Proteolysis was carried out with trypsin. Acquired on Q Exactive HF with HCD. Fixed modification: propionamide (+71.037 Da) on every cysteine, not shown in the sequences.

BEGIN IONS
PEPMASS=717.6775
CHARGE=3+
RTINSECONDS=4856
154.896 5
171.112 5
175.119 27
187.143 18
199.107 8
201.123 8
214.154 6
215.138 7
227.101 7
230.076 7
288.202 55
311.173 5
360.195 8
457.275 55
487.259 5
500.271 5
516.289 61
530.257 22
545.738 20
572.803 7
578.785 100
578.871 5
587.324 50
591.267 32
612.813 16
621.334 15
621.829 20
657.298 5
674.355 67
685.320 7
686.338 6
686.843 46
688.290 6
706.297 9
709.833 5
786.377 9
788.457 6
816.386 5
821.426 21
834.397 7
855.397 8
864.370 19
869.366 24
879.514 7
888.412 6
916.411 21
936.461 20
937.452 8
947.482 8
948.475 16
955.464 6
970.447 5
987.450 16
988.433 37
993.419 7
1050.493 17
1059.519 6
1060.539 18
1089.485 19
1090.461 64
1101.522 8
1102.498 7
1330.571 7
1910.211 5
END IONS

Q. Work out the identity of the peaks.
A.
- y1 +R, 175.119
- y3 +AN, 360.195
- y5 +GV, 516.289
- y6 +A, 587.324
- y7 +S, 674.355
- y8 +F, 821.426
- y9 +D, 936.461
- y10 +N, 1050.493
- b2 +LT, 215.138
- b6, 685.320
- b7 +T, 786.377
- b9 +SN(+0.98), 988.433
- b10 +I, 1101.522
- b12 +ND, 1330.571
- b8-H2O, 855.397
- b12-NH3^2+, 657.298
- a2, 187.143

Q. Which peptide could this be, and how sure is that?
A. LTGFHETSN(+0.98)INDFSAGVANR
Match probability: 0.95

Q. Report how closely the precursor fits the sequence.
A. The computed m/z is 717.6749; the error is therefore +3.6 ppm.

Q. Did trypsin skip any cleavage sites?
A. It has none.

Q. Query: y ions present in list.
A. y1, y3, y5, y6, y7, y8, y9 and y10.

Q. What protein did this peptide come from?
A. Glutamine synthetase (GLUL, P15104), residues 300 to 319.